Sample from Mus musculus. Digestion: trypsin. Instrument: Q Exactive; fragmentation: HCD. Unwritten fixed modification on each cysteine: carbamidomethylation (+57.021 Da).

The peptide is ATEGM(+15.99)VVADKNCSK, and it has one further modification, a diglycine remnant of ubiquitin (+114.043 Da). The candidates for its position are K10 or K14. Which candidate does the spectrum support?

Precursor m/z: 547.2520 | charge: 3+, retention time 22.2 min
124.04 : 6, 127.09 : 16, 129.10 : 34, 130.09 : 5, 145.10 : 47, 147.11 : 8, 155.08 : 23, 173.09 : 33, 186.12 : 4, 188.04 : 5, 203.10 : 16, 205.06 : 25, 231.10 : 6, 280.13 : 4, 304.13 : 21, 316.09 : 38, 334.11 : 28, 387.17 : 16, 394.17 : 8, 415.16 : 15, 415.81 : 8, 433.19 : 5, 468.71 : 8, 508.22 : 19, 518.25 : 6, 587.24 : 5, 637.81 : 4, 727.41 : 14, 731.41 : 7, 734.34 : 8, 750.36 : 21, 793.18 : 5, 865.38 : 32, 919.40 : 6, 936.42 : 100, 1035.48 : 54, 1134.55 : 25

The modification is assigned to K10: ATEGM(+15.99)VVADK(+114.04)NCSK. Ion(s) y1 at 147.11 and y3 at 394.17: match for K10, no match for K14.

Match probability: 0.99
Annotation: 936.42 -> y7, 1035.48 -> y8, 145.10 -> a2, 316.09 -> int(EGM(+15.99)-H2O), 129.10 -> y1-H2O, 173.09 -> b2, 865.38 -> y6, 334.11 -> int(EGM(+15.99)), 1134.55 -> y9, 205.06 -> int(GM(+15.99)), 155.08 -> b2-H2O, 750.36 -> y5, 304.13 -> int(GM(+15.99)V), 508.22 -> y4, 203.10 -> int(TE-CO), 468.71 -> y7^2, 394.17 -> y3, 147.11 -> y1, 231.10 -> int(TE), 518.25 -> y8^2, 919.40 -> y7-NH3, 587.24 -> b6-H2O, 433.19 -> y6^2, 130.09 -> y1-NH3